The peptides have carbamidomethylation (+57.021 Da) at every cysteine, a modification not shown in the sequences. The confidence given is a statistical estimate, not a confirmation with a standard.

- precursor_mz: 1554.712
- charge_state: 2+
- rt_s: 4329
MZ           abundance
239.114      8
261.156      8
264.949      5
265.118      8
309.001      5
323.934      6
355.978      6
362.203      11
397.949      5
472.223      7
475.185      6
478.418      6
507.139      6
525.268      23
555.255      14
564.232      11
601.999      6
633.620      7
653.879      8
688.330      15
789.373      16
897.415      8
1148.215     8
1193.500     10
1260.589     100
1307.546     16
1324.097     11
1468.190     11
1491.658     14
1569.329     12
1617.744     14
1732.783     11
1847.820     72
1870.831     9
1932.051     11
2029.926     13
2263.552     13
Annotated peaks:
  261.156 y2 +NK
  362.203 y3 +T
  525.268 y4 +Y
  688.330 y5 +Y
  789.373 y6 +T
  1260.589 y10
  1617.744 y13 +ELD
  564.232 b5
  1193.500 b10
  1307.546 b11 +N
  1491.658 b13 +AI
  475.185 b4-H2O
  897.415 b8-H2O
  2029.926 b18-NH3
  239.114 int. TH
  265.118 int. TY
  472.223 int. PTCI
Possible sequences:
1. DFETAITHYDNAIELDPTCITYYTNK [high, 90%]
Chemical formula: C138H202N32O48S
Calculated mass: 3107.4070 Da
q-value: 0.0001
Source protein: Stress-induced-phosphoprotein 1 (G4VPU9)
Residues: 21-46

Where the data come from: Taxonomy: Schistosoma mansoni. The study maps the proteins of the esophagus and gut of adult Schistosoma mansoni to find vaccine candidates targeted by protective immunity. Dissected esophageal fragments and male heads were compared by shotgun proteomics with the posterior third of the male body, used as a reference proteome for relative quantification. The sample: material: esophageal fragment; time: adult, 45 days after mouse infection. Protein digestion was performed with trypsin.